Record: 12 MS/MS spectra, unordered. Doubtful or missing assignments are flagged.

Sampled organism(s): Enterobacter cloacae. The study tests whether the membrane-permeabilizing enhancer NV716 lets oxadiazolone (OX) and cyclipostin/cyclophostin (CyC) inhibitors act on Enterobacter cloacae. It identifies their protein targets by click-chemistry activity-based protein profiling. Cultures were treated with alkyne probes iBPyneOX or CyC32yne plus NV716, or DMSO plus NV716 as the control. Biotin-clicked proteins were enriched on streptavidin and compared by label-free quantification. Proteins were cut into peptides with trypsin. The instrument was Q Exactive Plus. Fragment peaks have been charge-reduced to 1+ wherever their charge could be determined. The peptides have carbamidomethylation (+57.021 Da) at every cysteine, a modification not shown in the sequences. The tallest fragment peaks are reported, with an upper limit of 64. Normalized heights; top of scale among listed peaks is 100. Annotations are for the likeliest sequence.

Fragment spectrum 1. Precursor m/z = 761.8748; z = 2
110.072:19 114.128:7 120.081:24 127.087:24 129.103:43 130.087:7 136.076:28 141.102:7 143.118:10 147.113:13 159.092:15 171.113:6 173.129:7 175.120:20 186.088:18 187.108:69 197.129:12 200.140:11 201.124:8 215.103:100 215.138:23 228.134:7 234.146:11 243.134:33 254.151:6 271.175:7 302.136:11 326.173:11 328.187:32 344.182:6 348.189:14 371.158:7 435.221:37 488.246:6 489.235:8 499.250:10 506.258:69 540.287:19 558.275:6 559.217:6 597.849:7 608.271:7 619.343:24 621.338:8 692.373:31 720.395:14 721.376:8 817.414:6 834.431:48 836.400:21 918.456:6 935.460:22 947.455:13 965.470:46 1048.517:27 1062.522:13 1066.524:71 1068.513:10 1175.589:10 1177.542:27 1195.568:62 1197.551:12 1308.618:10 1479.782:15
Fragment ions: 129.103 y1-H2O, 130.087 y1-NH3, 147.113 y1, 187.108 a2, 197.129 internal TI-H2O, 215.103 b2, 215.138 internal TI, 234.146 y2, 243.134 internal IE, 326.173 internal IET-H2O, 328.187 b3, 344.182 internal IET, 348.189 y3, 435.221 y4, 488.246 y5-H2O, 489.235 y5-NH3, 506.258 y5, 558.275 b5, 619.343 y6, 720.395 y7, 817.414 y8-NH3, 834.431 y8, 947.455 y9-H2O, 965.470 y9, 1048.517 y10-H2O, 1066.524 y10, 1195.568 y11
Proposed sequence: DVIETMNTIASNSK
Estimated probability: 99%
Modified residues: none
Monoisotopic mass: 1521.7345 Da
Intensity explained: 63%
Bonds covered: 12 of 13
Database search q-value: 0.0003
Order not shown by the fragments: D1-V2

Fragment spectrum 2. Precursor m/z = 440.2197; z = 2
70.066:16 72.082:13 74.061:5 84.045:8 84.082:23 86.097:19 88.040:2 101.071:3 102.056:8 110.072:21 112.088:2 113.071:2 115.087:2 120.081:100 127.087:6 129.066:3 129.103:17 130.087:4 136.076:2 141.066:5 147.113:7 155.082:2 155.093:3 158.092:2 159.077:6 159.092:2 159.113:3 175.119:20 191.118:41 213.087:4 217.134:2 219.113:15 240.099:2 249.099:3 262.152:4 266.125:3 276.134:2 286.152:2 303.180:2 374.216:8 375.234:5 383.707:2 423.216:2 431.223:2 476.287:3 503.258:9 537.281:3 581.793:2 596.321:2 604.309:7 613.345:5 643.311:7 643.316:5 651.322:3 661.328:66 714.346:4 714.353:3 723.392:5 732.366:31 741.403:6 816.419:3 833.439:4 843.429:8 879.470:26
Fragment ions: 74.061 immonium T, 84.045 immonium E-H2O, 101.071 immonium Q, 102.056 immonium E, 112.088 immonium R-NH3, 120.081 immonium F, 129.066 internal AG, 141.066 internal GT-H2O, 158.092 y1-NH3, 159.077 internal GT, 175.119 y1, 191.118 a2, 219.113 b2, 276.134 b3, 286.152 y2-NH3, 303.180 y2, 374.216 y3, 503.258 y4, 604.309 y5, 643.316 y6-H2O, 661.328 y6, 714.353 y7-H2O, 732.366 y7
Proposed sequence: FAGTEAQR
Estimated probability: 99%
Modified residues: none
Monoisotopic mass: 878.4246 Da
Intensity explained: 58%
Bonds covered: 7 of 7
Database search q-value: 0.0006
Order not shown by the fragments: none

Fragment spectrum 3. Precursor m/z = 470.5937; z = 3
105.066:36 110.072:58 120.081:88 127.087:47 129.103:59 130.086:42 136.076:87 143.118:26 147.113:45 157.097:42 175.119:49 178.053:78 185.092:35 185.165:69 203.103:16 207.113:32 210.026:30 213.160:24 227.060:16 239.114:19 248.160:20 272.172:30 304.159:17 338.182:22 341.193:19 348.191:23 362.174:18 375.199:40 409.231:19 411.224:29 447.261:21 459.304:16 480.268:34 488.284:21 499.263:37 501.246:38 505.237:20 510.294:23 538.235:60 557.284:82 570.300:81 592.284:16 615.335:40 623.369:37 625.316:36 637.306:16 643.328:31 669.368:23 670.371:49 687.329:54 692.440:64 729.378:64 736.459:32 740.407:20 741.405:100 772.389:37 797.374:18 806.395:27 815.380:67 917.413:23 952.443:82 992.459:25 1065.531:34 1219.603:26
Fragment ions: 110.072 immonium H, 129.103 y1-H2O, 130.086 y1-NH3, 147.113 y1, 341.193 y3, 499.263 y5, 557.284 b4, 570.300 y6, 669.368 y7, 670.371 b5, 740.407 y8, 741.405 b6
Proposed sequence: DRWVIAVAGTHGK
Estimated probability: 99%
Modified residues: none
Monoisotopic mass: 1408.7575 Da
Intensity explained: 25%
Bonds covered: 7 of 12
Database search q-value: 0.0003
Order not shown by the fragments: D1-V4, G9-T10, H11-G12

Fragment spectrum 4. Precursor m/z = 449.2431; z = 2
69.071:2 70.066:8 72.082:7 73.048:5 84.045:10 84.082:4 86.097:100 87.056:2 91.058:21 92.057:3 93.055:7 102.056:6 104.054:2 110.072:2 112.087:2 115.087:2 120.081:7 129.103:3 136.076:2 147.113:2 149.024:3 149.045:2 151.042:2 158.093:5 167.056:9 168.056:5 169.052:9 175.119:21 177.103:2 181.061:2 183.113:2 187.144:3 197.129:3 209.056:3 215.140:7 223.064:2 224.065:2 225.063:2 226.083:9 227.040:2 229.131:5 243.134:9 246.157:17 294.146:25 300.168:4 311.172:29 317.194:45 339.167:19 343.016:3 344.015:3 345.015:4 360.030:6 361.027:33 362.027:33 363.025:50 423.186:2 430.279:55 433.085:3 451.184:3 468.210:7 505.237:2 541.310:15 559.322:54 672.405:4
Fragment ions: 84.045 a1, 86.097 immonium L/I, 87.056 immonium N, 102.056 immonium E, 112.087 immonium R-NH3, 158.093 y1-NH3, 175.119 y1, 209.056 b2-NH3, 215.140 internal IE-CO, 226.083 b2, 229.131 y2-NH3, 243.134 internal IE, 246.157 y2, 300.168 y3-NH3, 311.172 a3, 317.194 y3, 339.167 b3, 430.279 y4, 451.184 b4-NH3, 468.210 b4, 541.310 y5-H2O, 559.322 y5, 672.405 y6
Proposed sequence: [Gln->pyro-Glu]-QNIELAAR
Estimated probability: 99%
Modified residues: cyclisation to pyroglutamate on the N-terminus
Monoisotopic mass: 896.4716 Da
Intensity explained: 60%
Bonds covered: 6 of 7
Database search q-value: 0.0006
Order not shown by the fragments: Q1-N2

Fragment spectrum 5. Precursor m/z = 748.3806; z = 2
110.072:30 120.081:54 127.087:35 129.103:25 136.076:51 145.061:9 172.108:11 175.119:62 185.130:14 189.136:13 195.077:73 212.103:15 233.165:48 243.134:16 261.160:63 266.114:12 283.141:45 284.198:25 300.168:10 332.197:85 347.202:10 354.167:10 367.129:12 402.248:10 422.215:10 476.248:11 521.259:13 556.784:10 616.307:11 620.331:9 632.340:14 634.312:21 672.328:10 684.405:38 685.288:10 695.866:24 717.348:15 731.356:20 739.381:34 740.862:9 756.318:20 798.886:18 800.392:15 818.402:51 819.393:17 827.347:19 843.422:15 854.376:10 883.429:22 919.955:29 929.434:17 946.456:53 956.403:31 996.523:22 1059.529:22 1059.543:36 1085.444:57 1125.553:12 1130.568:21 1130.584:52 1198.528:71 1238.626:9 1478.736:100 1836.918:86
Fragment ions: 110.072 immonium H, 175.119 y1, 354.167 b3-NH3, 632.340 y5, 739.381 parent-H2O(2+), 883.429 y7, 996.523 y8, 1125.553 y9, 1238.626 y10
Proposed sequence: QELEINHQLSER
Estimated probability: 90%
Modified residues: none
Monoisotopic mass: 1494.7427 Da
Intensity explained: 12%
Bonds covered: 6 of 11
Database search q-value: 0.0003
Order not shown by the fragments: Q1-E2, N6-H7, Q8-E11

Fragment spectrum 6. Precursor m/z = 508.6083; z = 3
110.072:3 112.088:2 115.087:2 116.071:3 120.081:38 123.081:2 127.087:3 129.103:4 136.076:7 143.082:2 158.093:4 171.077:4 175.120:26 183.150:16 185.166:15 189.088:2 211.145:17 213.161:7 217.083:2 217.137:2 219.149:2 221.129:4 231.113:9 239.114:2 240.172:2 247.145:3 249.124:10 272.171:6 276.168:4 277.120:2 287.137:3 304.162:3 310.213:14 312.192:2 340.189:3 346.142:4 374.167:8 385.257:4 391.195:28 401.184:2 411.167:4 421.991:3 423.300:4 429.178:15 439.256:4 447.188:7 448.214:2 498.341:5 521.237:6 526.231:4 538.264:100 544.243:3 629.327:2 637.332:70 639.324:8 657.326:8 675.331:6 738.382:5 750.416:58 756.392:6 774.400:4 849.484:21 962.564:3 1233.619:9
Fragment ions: 112.088 immonium R-NH3, 120.081 immonium F, 158.093 y1-NH3, 171.077 internal ST-H2O, 175.120 y1, 183.150 internal PL-CO, 185.166 internal LV-CO, 189.088 internal ST, 211.145 internal PL, 213.161 internal LV, 217.083 internal SE, 219.149 internal VF-CO, 247.145 internal VF, 249.124 a2, 277.120 b2, 287.137 y2-NH3, 304.162 y2, 310.213 internal PLV, 312.192 internal TPL, 346.142 b3-H2O, 374.167 y3-NH3, 391.195 y3, 423.300 internal PLVL, 447.188 b4-H2O, 521.237 y4-NH3, 538.264 y4, 544.243 b5-H2O, 637.332 y5, 657.326 b6-H2O, 675.331 b6, 750.416 y6, 756.392 b7-H2O, 774.400 b7, 849.484 y7, 962.564 y8
Proposed sequence: EFSTPLVLVFSER
Estimated probability: 99%
Modified residues: none
Monoisotopic mass: 1522.8031 Da
Intensity explained: 80%
Bonds covered: 9 of 12
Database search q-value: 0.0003
Order not shown by the fragments: E1-F2, S3-P5

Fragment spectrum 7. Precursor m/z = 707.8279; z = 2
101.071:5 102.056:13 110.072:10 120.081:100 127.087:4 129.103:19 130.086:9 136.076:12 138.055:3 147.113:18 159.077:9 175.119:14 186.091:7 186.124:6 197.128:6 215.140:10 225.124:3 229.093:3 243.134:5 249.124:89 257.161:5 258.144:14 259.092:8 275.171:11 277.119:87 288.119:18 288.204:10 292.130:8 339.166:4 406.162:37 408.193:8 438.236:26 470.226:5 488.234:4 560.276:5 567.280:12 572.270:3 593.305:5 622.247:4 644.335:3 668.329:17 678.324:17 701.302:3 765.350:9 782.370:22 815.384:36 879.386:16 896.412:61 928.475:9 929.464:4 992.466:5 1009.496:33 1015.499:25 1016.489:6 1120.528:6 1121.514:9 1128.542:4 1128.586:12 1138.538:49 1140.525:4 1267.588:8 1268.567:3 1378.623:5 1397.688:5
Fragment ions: 101.071 immonium Q, 102.056 immonium E, 120.081 immonium F, 129.103 y1-H2O, 130.086 y1-NH3, 136.076 immonium Y, 147.113 y1, 215.140 internal EL-CO, 225.124 internal EL-H2O, 229.093 internal NN, 243.134 internal EL, 249.124 a2, 257.161 y2-H2O, 258.144 y2-NH3, 259.092 internal EE, 275.171 y2, 277.119 b2, 292.130 internal YQ, 406.162 b3, 438.236 y3, 567.280 y4, 668.329 y5, 765.350 y6-NH3, 782.370 y6, 879.386 y7-NH3, 896.412 y7, 992.466 y8-NH3, 1009.496 y8, 1120.528 y9-H2O, 1121.514 y9-NH3, 1138.538 y9, 1267.588 y10
Proposed sequence: FEELNNTEYQK
Estimated probability: 99%
Modified residues: none
Monoisotopic mass: 1413.6412 Da
Intensity explained: 74%
Bonds covered: 10 of 10
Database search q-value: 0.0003
Order not shown by the fragments: none

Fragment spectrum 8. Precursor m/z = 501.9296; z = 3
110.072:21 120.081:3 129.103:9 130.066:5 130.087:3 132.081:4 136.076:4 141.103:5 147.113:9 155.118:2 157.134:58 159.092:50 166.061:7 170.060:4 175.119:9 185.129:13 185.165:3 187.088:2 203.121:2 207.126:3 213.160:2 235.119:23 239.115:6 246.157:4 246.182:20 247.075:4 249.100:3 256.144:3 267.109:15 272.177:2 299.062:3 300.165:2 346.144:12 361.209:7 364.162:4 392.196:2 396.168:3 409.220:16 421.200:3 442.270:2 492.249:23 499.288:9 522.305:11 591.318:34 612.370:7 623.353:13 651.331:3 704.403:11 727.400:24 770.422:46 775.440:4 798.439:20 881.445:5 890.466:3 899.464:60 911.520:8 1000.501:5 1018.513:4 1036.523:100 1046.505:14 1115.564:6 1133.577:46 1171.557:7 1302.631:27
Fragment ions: 110.072 immonium H, 120.081 immonium F, 136.076 immonium Y, 157.134 a2, 159.092 immonium W, 175.119 y1, 185.129 b2, 207.126 internal PH-CO, 235.119 internal PH, 239.115 internal HE-CO, 246.157 y2, 249.100 internal HE-H2O, 267.109 internal HE, 364.162 internal PHE, 392.196 y3-NH3, 409.220 y3, 421.200 internal WPH, 522.305 y4, 623.353 y5, 651.331 y10-H2O(2+), 770.422 y6, 899.464 y7, 1018.513 y8-H2O, 1036.523 y8, 1115.564 y9-H2O, 1133.577 y9, 1302.631 y10-NH3
Proposed sequence: ALWPHEFTLYAR
Estimated probability: 99%
Modified residues: none
Monoisotopic mass: 1502.7670 Da
Intensity explained: 66%
Bonds covered: 10 of 11
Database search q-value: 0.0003
Order not shown by the fragments: A1-L2

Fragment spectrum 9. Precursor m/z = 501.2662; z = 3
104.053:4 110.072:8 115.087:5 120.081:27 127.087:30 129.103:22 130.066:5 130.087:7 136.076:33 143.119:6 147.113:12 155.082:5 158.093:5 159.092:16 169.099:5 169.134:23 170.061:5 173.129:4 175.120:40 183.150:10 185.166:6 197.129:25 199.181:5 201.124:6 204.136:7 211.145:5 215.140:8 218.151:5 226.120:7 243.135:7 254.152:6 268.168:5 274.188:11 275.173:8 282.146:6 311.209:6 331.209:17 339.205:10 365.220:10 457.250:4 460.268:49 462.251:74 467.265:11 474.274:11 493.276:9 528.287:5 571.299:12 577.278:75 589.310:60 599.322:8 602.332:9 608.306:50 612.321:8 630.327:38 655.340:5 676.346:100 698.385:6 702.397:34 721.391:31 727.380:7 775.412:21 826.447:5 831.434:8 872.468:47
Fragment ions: 104.053 immonium M, 127.087 internal GP-CO, 136.076 immonium Y, 155.082 internal GP, 158.093 y1-NH3, 169.134 internal PV-CO, 175.120 y1, 183.150 internal PL-CO, 197.129 internal PV, 211.145 internal PL, 226.120 b3, 268.168 internal GPL, 274.188 y2, 311.209 a4, 331.209 y3, 339.205 b4, 462.251 y4, 467.265 b6, 577.278 y5, 599.322 internal PLAGYP, 602.332 a7, 612.321 b7-H2O, 630.327 b7, 676.346 y6, 727.380 b8, 775.412 y7, 826.447 b9, 872.468 y8
Proposed sequence: AGPLAGYPVVDMGVR
Estimated probability: 99%
Modified residues: none
Monoisotopic mass: 1500.7759 Da
Intensity explained: 57%
Bonds covered: 11 of 14
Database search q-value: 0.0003
Order not shown by the fragments: A1-P3, A5-G6

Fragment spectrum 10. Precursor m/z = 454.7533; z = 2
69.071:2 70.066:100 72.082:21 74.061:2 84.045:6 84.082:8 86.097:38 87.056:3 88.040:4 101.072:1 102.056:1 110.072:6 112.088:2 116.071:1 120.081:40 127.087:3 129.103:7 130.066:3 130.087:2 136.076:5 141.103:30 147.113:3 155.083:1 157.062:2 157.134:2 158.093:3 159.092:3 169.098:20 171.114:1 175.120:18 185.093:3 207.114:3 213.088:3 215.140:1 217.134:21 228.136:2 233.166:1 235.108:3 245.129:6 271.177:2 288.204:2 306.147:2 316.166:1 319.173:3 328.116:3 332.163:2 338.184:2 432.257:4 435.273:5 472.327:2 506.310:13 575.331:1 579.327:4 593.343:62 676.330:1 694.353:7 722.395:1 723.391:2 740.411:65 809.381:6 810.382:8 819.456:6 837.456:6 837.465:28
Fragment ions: 70.066 immonium P, 86.097 immonium L/I, 112.088 immonium R-NH3, 120.081 immonium F, 141.103 a2, 158.093 y1-NH3, 169.098 b2, 175.120 y1, 207.114 internal FS-CO, 217.134 internal PF-CO, 235.108 internal FS, 245.129 internal PF, 271.177 y2-NH3, 288.204 y2, 306.147 internal FSA, 316.166 b3, 332.163 internal PFS, 435.273 y3, 506.310 y4, 575.331 y5-H2O, 593.343 y5, 722.395 y6-H2O, 723.391 y6-NH3, 740.411 y6, 819.456 y7-H2O, 837.465 y7
Proposed sequence: APFSAFIR
Estimated probability: 50%
Runners-up: APFSAFLR [50%]

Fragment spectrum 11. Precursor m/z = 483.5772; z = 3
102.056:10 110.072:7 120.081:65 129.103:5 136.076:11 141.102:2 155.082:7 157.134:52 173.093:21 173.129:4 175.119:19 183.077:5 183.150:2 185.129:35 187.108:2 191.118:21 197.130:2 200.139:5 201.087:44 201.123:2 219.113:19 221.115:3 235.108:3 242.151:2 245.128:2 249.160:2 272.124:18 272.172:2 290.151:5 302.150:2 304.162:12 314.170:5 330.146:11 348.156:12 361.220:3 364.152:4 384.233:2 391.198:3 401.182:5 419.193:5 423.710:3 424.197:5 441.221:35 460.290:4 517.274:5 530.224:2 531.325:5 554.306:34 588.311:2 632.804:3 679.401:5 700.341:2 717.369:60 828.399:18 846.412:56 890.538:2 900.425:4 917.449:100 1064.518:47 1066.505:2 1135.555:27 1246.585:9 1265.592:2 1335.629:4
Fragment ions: 102.056 immonium E, 110.072 immonium H, 120.081 immonium F, 136.076 immonium Y, 157.134 a2, 173.093 internal AE-CO, 175.119 y1, 183.077 internal AE-H2O, 185.129 b2, 191.118 internal AF-CO, 201.087 internal AE, 219.113 internal AF, 221.115 y3(2+), 272.124 internal AEA, 290.151 internal AFA, 304.162 y2, 314.170 b3, 330.146 internal EAF-H2O, 348.156 internal EAF, 364.152 internal AEY, 419.193 internal AEAF, 423.710 y6(2+), 424.197 y3-NH3, 441.221 y3, 554.306 y4, 632.804 y10(2+), 700.341 y5-NH3, 717.369 y5, 828.399 y6-H2O, 846.412 y6, 900.425 y7-NH3, 917.449 y7, 1064.518 y8, 1135.555 y9, 1246.585 y10-H2O, 1335.629 y11
Proposed sequence: LAEAFAEYLHER
Estimated probability: 99%
Modified residues: none
Monoisotopic mass: 1447.7096 Da
Intensity explained: 90%
Bonds covered: 11 of 11
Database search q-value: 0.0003
Order not shown by the fragments: none

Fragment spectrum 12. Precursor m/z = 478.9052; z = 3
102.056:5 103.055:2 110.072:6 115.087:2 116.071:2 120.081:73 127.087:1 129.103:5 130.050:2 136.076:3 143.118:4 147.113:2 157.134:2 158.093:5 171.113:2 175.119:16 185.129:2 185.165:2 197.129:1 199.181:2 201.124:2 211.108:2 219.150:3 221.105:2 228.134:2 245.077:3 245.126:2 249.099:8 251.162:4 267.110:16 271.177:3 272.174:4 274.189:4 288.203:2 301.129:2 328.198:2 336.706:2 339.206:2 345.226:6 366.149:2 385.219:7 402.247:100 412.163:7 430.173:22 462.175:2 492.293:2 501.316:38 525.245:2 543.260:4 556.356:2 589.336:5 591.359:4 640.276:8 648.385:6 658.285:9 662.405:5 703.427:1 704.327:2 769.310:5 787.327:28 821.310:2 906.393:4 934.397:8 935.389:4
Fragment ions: 102.056 a1, 110.072 immonium H, 120.081 immonium F, 136.076 immonium Y, 143.118 internal GL-CO, 158.093 y1-NH3, 171.113 internal GL, 175.119 y1, 228.134 internal GGL, 245.077 internal DE, 249.099 b2-H2O, 251.162 y5(2+), 267.110 b2, 271.177 y2-NH3, 288.203 y2, 301.129 internal HY, 328.198 y3-NH3, 345.226 y3, 385.219 y4-NH3, 402.247 y4, 412.163 b3-H2O, 430.173 b3, 501.316 y5, 525.245 b4-H2O, 543.260 b4, 640.276 b5-H2O, 648.385 y6, 658.285 b5, 769.310 b6-H2O, 787.327 b6, 934.397 b7
Proposed sequence: EHYIDEFVGGLR
Estimated probability: 99%
Modified residues: none
Monoisotopic mass: 1433.6939 Da
Intensity explained: 83%
Bonds covered: 10 of 11
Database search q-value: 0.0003
Order not shown by the fragments: E1-H2